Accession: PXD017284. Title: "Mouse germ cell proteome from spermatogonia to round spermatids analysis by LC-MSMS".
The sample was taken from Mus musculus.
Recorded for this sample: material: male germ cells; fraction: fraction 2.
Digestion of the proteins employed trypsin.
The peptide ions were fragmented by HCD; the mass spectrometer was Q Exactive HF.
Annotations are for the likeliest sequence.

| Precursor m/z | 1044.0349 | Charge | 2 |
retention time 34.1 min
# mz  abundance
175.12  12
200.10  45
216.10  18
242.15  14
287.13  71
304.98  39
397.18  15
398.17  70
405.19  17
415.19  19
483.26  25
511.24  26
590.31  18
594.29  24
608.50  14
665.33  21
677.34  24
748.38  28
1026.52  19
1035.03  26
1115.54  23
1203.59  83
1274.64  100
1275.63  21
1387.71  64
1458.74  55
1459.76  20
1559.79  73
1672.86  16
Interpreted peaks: 405.19 = y3; 590.31 = y5; 677.34 = y6; 748.38 = y7; 1203.59 = y11; 1274.64 = y12; 1387.71 = y13; 1458.74 = y14; 1559.79 = y15; 1672.86 = y16; 216.10 = b2; 287.13 = b3; 415.19 = b4; 1115.54 = y10-NH3; 397.18 = b4-H2O; 398.17 = b4-NH3; 511.24 = b5-NH3; 1035.03 = prec-H2O++; 200.10 = internal AQ; 242.15 = internal QL
Top hit: QSAQLTALAAQQQASGKEEK (0.99)
Monoisotopic mass: 2086.0655 Da | Organism: Mus musculus | Observed mass: 2086.055 Da